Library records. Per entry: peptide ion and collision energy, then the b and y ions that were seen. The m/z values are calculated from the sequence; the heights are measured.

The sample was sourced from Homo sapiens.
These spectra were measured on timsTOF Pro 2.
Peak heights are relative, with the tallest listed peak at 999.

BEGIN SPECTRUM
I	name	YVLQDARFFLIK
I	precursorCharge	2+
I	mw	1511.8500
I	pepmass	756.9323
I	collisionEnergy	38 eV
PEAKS
260.197  619 "y_2",
263.139  714 "b_2",
667.418  999 "y_5",
823.519  571 "y_6",
894.556  706 "y_7",
1009.583  285 "y_8",
1137.641  452 "y_9",
1140.584  833 "b_9",
1250.726  476 "y_10",
1253.668  325 "b_10",
1366.752  761 "b_11"
END SPECTRUM

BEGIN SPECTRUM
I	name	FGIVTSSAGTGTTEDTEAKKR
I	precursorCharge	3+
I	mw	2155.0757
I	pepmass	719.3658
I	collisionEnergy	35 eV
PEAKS
692.361  742 "b_7",
921.468  619 "b_10",
976.506  999 "y_8",
1079.537  177 "b_12",
1180.584  495 "b_13",
1235.623  672 "y_11",
1309.627  637 "b_14",
1336.670  919 "y_12"
END SPECTRUM

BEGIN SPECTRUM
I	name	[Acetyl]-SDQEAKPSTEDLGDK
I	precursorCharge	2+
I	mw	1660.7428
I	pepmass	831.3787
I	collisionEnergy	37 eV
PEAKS
319.161  824 "y_3",
373.135  505 "b_3",
432.245  505 "y_4",
502.178  698 "b_4",
547.272  602 "y_5",
573.215  289 "b_5",
676.315  445 "y_6",
701.310  999 "b_6",
777.362  572 "y_7",
961.447  945 "y_9",
1089.542  391 "y_10",
1115.485  463 "b_10",
1160.579  445 "y_11",
1230.512  548 "b_11",
1289.622  132 "y_12",
1343.596  211 "b_12",
1400.618  138 "b_13",
1515.645  349 "b_14"
END SPECTRUM

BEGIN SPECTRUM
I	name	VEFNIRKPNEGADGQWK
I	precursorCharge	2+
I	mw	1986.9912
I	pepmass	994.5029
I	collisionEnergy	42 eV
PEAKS
518.272  999 "y_4",
759.415  705 "b_6",
761.358  535 "y_7",
1101.496  401 "y_10",
1470.734  562 "b_13"
END SPECTRUM

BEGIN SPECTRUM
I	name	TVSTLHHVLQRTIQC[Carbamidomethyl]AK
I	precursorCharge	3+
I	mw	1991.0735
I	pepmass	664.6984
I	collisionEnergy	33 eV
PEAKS
288.155  273 "b_3",
389.203  82 "b_4",
502.287  166 "b_5",
502.769  242 "y_8(2+)",
506.239  293 "y_4",
608.845  245 "y_10(2+)",
639.346  205 "b_6",
677.375  999 "y_11(2+)",
720.371  355 "y_6",
745.904  633 "y_12(2+)",
776.405  231 "b_7",
802.446  287 "y_13(2+)",
852.970  248 "y_14(2+)",
875.473  180 "b_8",
887.973  267 "b_15(2+)",
896.486  957 "y_15(2+)",
923.491  295 "b_16(2+)",
946.020  225 "y_16(2+)",
988.557  144 "b_9",
1117.615  31 "y_9",
1216.683  245 "y_10",
1490.801  113 "y_12"
END SPECTRUM

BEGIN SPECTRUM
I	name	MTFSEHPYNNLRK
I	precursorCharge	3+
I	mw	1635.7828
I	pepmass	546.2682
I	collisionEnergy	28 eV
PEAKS
233.095  196 "b_2",
367.152  244 "b_6(2+)",
380.164  284 "b_3",
416.298  161 "y_3",
452.754  348 "y_7(2+)",
521.283  540 "y_8(2+)",
530.341  21 "y_4",
585.804  279 "y_9(2+)",
629.320  578 "y_10(2+)",
644.384  241 "y_5",
702.855  999 "y_11(2+)",
733.297  170 "b_6",
753.378  781 "y_12(2+)",
807.447  201 "y_6",
904.500  476 "y_7",
1041.559  156 "y_8"
END SPECTRUM

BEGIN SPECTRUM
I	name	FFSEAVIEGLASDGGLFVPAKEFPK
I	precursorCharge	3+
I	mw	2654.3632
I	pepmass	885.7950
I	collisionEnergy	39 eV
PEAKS
295.144  479 "b_2",
382.176  447 "b_3",
511.219  471 "b_4",
582.256  254 "b_5",
681.324  403 "b_6",
746.396  322 "y_14(2+)",
781.914  274 "y_15(2+)",
794.408  326 "b_7",
816.461  391 "y_7",
838.456  391 "y_16(2+)",
866.967  999 "y_17(2+)",
923.451  282 "b_8",
931.488  407 "y_18(2+)",
980.472  40 "b_9",
988.030  906 "y_19(2+)",
1037.565  367 "y_20(2+)",
1062.598  250 "y_9",
1073.083  483 "y_21(2+)",
1093.556  314 "b_10",
1137.604  310 "y_22(2+)",
1164.594  258 "b_11",
1181.120  677 "y_23(2+)",
1232.704  89 "y_11",
1255.136  540 "b_24(2+)",
1480.695  230 "b_15",
1562.821  177 "y_15"
END SPECTRUM

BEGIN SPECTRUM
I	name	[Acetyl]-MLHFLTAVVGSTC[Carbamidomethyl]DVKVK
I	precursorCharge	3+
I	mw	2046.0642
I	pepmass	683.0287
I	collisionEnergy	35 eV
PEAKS
246.181  344 "y_2",
374.276  614 "y_3",
393.204  448 "b_6(2+)",
424.201  697 "b_3",
425.229  833 "y_7(2+)",
428.723  427 "b_7(2+)",
468.745  357 "y_8(2+)",
473.345  348 "y_4",
478.257  493 "b_8(2+)",
497.255  697 "y_9(2+)",
527.791  75 "b_9(2+)",
546.790  601 "y_10(2+)",
571.270  485 "b_4",
588.372  452 "y_5",
596.324  315 "y_11(2+)",
631.842  580 "y_12(2+)",
682.366  725 "y_13(2+)",
684.354  564 "b_5",
748.402  866 "y_6",
785.401  589 "b_6",
812.442  348 "y_15(2+)",
849.450  232 "y_7",
856.439  991 "b_7",
880.972  493 "y_16(2+)",
936.482  319 "y_8",
937.514  257 "y_17(2+)",
950.987  104 "b_17(2+)",
955.507  999 "b_8",
993.503  415 "y_9",
1054.575  187 "b_9",
1092.572  518 "y_10",
1111.597  410 "b_10",
1191.640  120 "y_11",
1299.677  224 "b_12"
END SPECTRUM

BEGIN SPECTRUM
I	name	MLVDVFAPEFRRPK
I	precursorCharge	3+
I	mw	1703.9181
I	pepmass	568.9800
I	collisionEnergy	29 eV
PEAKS
245.132  743 "b_2",
459.227  346 "b_4",
500.788  999 "y_8(2+)",
558.296  161 "b_5",
574.322  673 "y_9(2+)",
623.856  507 "y_10(2+)",
681.370  633 "y_11(2+)",
703.436  356 "y_5",
705.364  45 "b_6",
730.904  793 "y_12(2+)",
731.387  728 "b_12(2+)",
787.446  793 "y_13(2+)",
1002.496  422 "b_9"
END SPECTRUM

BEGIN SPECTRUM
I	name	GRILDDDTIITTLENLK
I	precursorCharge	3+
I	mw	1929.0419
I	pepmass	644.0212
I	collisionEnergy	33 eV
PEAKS
500.259  288 "b_9(2+)",
607.325  906 "b_11(2+)",
616.366  999 "y_5",
670.352  793 "b_6",
717.414  93 "y_6",
785.379  762 "b_7",
818.462  453 "y_7",
886.427  876 "b_8",
931.546  608 "y_8",
999.511  917 "b_9",
1112.595  412 "b_10"
END SPECTRUM

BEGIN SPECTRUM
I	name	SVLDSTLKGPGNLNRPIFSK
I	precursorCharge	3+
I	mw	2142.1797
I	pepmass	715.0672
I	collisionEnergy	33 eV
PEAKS
415.219  393 "b_4",
591.350  668 "y_5",
603.298  482 "b_6",
650.362  124 "y_12(2+)",
714.410  979 "y_13(2+)",
716.383  785 "b_7",
770.952  186 "y_14(2+)",
776.926  620 "b_15(2+)",
864.991  538 "y_16(2+)",
901.499  758 "b_9",
922.505  551 "y_17(2+)",
955.528  999 "b_18(2+)",
979.047  765 "y_18(2+)",
1145.643  393 "y_10",
1299.717  413 "y_12"
END SPECTRUM

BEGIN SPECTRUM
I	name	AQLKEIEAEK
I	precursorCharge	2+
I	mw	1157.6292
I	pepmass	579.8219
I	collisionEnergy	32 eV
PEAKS
476.235  595 "y_4",
589.319  440 "y_5",
683.409  184 "b_6",
718.362  380 "y_6",
812.451  529 "b_7",
846.457  999 "y_7",
883.488  268 "b_8",
959.541  993 "y_8",
1012.531  303 "b_9"
END SPECTRUM

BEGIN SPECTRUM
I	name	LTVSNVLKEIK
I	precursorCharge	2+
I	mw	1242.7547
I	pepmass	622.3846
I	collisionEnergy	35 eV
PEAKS
260.197  250 "y_2",
314.207  308 "b_3",
389.239  312 "y_3",
515.282  191 "b_5",
517.334  422 "y_4",
614.351  174 "b_6",
630.419  265 "y_5",
727.435  138 "b_7",
729.487  138 "y_6",
843.530  293 "y_7",
855.530  210 "b_8",
930.562  999 "y_8",
984.572  157 "b_9",
1029.630  620 "y_9",
1097.656  265 "b_10",
1130.678  489 "y_10"
END SPECTRUM

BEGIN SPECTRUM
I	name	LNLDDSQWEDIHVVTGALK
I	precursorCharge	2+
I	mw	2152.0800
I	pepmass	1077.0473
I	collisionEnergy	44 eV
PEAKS
331.234  445 "y_3",
571.272  963 "b_5",
824.499  999 "y_8",
937.583  638 "y_9",
1052.610  650 "y_10"
END SPECTRUM